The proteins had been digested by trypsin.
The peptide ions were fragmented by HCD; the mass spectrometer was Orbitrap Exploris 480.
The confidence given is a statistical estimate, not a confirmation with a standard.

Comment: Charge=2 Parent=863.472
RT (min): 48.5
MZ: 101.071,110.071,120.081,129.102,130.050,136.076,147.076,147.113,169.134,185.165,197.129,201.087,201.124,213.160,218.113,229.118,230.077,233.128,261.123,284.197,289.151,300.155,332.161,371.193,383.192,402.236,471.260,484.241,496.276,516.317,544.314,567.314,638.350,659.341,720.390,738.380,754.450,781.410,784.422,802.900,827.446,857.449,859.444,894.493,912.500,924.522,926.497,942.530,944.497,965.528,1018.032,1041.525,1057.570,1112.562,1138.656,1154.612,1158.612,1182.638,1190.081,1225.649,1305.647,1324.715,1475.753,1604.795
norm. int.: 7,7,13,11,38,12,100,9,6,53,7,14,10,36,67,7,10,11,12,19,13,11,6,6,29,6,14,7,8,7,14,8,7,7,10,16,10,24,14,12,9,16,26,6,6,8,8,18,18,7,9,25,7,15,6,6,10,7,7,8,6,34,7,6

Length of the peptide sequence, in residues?
It contains 17 residues.

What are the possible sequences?
#1 VIAPYPLSTPVADIAAQ (99%)

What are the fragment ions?
147.08	y1
218.11	y2
289.15	y3
402.24	y4
784.42	y8
1182.64	y12
213.16	b2
284.20	b3
544.31	b5
754.45	b7
942.53	b9
1138.66	b11
1324.72	b13
130.05	y1-NH3
201.09	y2-NH3
924.52	b9-H2O
185.17	a2
516.32	a5
169.13	PV-CO internal
197.13	PV internal
201.12	LS internal
229.12	DI internal
233.13	PY-CO internal
261.12	PY internal
300.16	ADI internal
332.16	APY internal
371.19	ADIA internal
383.19	PVAD internal
471.26	PYPL internal
496.28	PLSTP internal
567.31	PVADIA internal
659.34	PYPLST internal
101.07	imm. Q
136.08	imm. Y

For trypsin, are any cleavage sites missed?
The peptide contains none.